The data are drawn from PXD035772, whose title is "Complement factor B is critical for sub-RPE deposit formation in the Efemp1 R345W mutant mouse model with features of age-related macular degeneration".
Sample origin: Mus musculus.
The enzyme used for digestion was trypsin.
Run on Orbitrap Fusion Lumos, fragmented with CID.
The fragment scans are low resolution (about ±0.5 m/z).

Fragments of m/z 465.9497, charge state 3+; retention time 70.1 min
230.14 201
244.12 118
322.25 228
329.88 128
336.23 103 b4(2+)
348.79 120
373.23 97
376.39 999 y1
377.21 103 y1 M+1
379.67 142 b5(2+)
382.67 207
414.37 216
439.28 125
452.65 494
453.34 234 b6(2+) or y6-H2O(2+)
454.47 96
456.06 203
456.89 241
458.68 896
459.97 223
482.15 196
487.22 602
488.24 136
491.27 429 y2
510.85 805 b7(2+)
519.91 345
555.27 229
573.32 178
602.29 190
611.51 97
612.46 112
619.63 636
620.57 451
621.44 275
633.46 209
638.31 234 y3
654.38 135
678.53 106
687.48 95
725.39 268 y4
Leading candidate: [TMT6plex]-RSVVSFDK[TMT6plex]
Reliability: 0.80
Next best: [TMT6plex]-LARTSFDK[TMT6plex] (0.20)